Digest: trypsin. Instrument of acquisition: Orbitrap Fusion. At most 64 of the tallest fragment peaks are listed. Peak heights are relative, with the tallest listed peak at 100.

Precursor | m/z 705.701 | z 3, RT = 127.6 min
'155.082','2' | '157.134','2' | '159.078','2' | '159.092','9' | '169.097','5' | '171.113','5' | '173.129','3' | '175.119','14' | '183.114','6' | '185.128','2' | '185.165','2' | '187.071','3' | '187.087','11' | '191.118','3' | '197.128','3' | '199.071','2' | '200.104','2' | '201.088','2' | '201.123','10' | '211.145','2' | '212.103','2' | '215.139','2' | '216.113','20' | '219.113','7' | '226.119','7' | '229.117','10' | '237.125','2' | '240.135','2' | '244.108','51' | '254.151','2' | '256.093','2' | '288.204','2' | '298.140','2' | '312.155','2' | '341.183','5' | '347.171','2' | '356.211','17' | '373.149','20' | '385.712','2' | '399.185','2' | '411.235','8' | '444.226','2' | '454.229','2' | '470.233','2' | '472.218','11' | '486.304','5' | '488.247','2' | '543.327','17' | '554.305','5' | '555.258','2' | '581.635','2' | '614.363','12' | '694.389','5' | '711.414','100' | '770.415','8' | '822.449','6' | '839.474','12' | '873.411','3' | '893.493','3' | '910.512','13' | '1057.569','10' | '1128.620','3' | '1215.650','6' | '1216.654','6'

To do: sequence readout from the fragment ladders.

Precursor m/z = 705.701, charge = 3+, neutral mass = 2114.081 Da.

Beginning at water plus a proton (19.018), read the y ions from the C-terminus:
y1 175.119: +156.101 = R
y2 288.204: +113.085 = L/I
y4 486.304: +198.100 = a gap that could be P + T
y5 543.327: +57.023 = G
y6 614.363: +71.036 = A
y7 711.414: +97.051 = P
y8 839.474: +128.060 = Q
y9 910.512: +71.038 = A
y10 1057.569: +147.057 = F
y11 1128.620: +71.051 = A
y12 1215.650: +87.030 = S
The last y ion falls 899.44 short of MH+, which corresponds to a gap (residues unknown)

Start at 1.007 (a proton) and follow the b series from the N-terminus:
b2 244.108: +243.101 = a gap that could be D + Q, or E + N, or G + W
b3 373.149: +129.041 = E
b4 472.218: +99.069 = V

The complement of y 1215.650 lies 428.23 from b 472.218: a gap (residues unknown)

Sequence with mass gaps: (243.101 Da)EV(428.23 Da)SAFAQPAG(198.100 Da)LR. L = Leu or Ile.

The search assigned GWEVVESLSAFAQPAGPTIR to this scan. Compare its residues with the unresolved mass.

243.101 Da is GW, whose residues add up to 243.101.
428.23 Da is VESL, whose residues add up to 428.227.
198.100 Da is PT, whose residues add up to 198.100.
Peptide mass: 2114.080 Da (calculated).

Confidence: very strong, 99%
Peak identities:
711.414: y7
244.108: b2
216.113: a2
373.149: b3
543.327: y5
356.211: y7++
175.119: y1
910.512: y9
839.474: y8
614.363: y6
472.218: b4
229.117: internal-EV
201.123: internal-SL
1057.569: y10
159.092: imm. W
411.235: y8-H2O++
219.113: internal-AF
226.119: internal-QP
822.449: y16++
1216.654: y12 iso1
1215.650: y12
183.114: internal-SL-H2O
486.304: y4
694.389: y7-NH3
169.097: internal-PA
1128.620: y11
173.129: internal-SL-CO
191.118: internal-AF-CO
893.493: y9-NH3
197.128: internal-TI-H2O
155.082: internal-GP
444.226: a4
200.104: internal-AQ
215.139: internal-TI
347.171: internal-FAQ
159.078: internal-SA
288.204: y2